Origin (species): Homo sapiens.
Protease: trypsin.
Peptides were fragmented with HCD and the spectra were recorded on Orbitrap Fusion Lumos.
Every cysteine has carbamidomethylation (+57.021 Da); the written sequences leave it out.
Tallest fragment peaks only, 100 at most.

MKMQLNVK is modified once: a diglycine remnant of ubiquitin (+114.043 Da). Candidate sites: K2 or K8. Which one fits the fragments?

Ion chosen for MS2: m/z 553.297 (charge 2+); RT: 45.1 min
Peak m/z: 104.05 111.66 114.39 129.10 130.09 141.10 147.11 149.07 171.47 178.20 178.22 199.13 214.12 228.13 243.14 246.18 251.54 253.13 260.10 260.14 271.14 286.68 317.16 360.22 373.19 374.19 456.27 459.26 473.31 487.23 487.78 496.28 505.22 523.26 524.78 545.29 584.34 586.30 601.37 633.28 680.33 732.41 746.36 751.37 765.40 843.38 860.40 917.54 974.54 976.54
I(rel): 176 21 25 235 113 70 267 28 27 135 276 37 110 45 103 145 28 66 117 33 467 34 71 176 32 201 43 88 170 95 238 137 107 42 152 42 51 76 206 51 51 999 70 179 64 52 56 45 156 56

Supporting ion data: y1 at 147.11, y5 at 601.37 and y6 at 732.41. Fit: K2, not K8. The location is K2: MK(+114.04)MQLNVK.

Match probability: 0.99
Peaks accounted for:
M immonium 104.05
y1-H2O 129.10
y1-NH3 130.09
y1 147.11
int NV 214.12
int LN 228.13
y2 246.18
int MQ 260.10
y3 360.22
int MQL 373.19
b2 374.19
y4 473.31
int MQLN 487.23
y7++ 487.78
b3 505.22
y5-NH3 584.34
y5 601.37
b4 633.28
y6 732.41
b5 746.36
b6-NH3 843.38
y7 974.54